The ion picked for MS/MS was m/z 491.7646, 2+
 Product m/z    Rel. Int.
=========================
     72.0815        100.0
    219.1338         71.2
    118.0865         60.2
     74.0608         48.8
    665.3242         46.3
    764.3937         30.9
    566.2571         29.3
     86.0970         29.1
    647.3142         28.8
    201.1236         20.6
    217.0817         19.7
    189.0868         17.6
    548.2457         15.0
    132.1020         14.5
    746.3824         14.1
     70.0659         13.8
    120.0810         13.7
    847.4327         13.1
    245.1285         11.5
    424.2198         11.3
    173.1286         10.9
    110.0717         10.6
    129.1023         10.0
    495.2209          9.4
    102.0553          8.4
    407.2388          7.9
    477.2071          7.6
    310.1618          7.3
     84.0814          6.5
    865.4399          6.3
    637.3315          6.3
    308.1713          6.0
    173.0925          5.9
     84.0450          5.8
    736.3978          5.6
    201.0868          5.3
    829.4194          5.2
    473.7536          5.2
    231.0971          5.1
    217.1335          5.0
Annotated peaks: 118.09 -> y1 | 219.13 -> y2 | 495.22 -> b4 | 566.26 -> b5 | 665.32 -> b6 | 764.39 -> b7 | 865.44 -> b8 | 201.12 -> y2-H2O | 477.21 -> b4-H2O | 548.25 -> b5-H2O | 647.31 -> b6-H2O | 746.38 -> b7-H2O | 847.43 -> b8-H2O | 424.22 -> b8-H2O^2 | 102.06 -> a1 | 231.10 -> a2 | 637.33 -> a6 | 736.40 -> a7 | 308.17 -> internal-VHA | 407.24 -> internal-VHAV | 72.08 -> Imm-V | 74.06 -> Imm-T | 84.05 -> Imm-E-H2O | 110.07 -> Imm-H
Leading candidate: EEVHAVVTV
How sure: firm
Mods: none | Mass error: +1.6 ppm | Backbone bonds with an ion: 5 of 8 | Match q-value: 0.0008 | Species: Homo sapiens | Observed mass: 981.515 Da

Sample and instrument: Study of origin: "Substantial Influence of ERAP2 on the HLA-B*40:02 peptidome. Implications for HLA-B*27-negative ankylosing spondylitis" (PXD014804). The sample comes from Homo sapiens. The sample: strain: HMy2.C1R transfected with HLA-B*40:02; material: B lymphoblastoid cells; extract: HLA class I-bound peptides (W6/32 immunoaffinity, acid elution). The workflow contained no protease digestion step. Precursors were fragmented using HCD; instrument: Q Exactive.